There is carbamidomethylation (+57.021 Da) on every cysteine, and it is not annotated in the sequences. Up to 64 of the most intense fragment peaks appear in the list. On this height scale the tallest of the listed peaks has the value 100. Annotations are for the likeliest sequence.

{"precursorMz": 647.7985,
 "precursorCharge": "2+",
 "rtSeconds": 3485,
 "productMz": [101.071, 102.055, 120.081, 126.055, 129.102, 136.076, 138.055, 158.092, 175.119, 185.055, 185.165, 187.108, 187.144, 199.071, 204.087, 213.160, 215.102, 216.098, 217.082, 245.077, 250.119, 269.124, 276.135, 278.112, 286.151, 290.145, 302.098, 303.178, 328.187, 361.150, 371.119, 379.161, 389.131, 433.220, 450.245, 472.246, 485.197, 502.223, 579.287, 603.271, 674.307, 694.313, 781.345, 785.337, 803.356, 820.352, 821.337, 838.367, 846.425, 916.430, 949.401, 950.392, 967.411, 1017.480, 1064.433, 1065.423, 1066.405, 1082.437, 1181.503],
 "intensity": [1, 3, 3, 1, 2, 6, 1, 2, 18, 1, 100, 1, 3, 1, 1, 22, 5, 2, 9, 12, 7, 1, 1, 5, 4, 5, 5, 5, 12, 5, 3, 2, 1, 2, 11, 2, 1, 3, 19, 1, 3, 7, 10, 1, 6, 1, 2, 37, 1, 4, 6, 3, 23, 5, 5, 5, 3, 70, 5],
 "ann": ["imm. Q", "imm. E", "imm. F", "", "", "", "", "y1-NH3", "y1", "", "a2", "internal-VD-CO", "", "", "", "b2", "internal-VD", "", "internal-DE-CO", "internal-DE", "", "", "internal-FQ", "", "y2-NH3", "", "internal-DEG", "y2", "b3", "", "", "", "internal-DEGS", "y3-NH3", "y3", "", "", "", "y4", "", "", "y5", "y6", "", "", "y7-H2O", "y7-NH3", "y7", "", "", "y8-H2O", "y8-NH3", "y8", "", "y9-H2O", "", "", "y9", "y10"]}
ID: LVDEGSDEFQR [secure]
PTMs: none | Share of listed intensity explained: 83% | Bonds covered: 10 of 10 | Measured neutral mass: 1293.582 Da | Order not shown by the fragments: none

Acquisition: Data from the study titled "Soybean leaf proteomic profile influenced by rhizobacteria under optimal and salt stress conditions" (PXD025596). Sample from Glycine max. Sample conditions: material: leaf; setting: growth chamber, vermiculite; time: 28 days after planting. Protein cleavage by trypsin. Instrument = Q Exactive HF.